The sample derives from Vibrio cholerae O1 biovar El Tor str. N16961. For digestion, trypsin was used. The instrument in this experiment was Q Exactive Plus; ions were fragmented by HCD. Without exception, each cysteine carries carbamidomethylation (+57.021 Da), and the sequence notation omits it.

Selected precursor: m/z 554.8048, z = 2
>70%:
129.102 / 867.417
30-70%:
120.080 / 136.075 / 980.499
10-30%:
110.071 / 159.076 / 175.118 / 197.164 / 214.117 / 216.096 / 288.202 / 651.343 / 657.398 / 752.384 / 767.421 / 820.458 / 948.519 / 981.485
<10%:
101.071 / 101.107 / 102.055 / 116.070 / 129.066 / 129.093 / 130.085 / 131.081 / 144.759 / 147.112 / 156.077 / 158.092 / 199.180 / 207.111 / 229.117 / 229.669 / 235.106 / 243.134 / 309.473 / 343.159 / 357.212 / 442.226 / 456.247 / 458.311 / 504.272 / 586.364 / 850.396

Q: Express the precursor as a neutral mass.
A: 1107.595 Da, the result of (m/z minus 1.00728) times 2.

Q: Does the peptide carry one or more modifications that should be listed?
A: Modifications to report: none.

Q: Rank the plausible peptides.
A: KIDTFSELR
Posterior probability: 99%

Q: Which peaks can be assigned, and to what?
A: [(101.107, "a1"), (102.055, "immonium E"), (120.080, "immonium F"), (158.092, "y1-NH3"), (175.118, "y1"), (288.202, "y2"), (357.212, "b3"), (504.272, "y4"), (651.343, "y5"), (752.384, "y6"), (850.396, "y7-NH3"), (867.417, "y7"), (980.499, "y8")]

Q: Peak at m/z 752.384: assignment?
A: The peak at m/z 752.384 comes from y6, that is, the last 6 residues (TFSELR), charge 1+.

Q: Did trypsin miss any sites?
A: 1; cleavage was missed after K1.